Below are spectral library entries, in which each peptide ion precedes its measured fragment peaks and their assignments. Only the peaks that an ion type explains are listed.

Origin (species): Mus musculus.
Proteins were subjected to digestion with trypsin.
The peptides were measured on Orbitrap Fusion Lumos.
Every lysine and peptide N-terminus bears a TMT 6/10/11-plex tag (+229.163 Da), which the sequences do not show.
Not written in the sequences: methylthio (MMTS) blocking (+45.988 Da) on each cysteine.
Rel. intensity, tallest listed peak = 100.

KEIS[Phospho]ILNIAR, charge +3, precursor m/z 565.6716
158.092 1 y(1)-NH3
175.119 9 y(1)
229.129 2 y(2)-NH3
230.170 4 tag ion
294.218 2 b(1) 2+
358.739 12 b(2) 2+
415.281 5 b(3) 2+
449.792 9 b(4)-H3PO4 2+
473.283 2 y(4)
506.334 6 b(5)-H3PO4 2+
533.012 100 p-H3PO4 3+
559.667 2 p-H2O 3+
562.876 5 b(6)-H3PO4 2+
586.367 3 y(5)
619.897 15 b(7)-H3PO4 2+
668.886 3 b(7) 2+
676.439 3 b(8)-H3PO4 2+
699.451 4 y(6)
711.952 2 b(9)-H3PO4 2+
768.472 5 y(7)-H3PO4
881.556 3 y(8)-H3PO4
1010.598 2 y(9)-H3PO4
Reliability: 0.99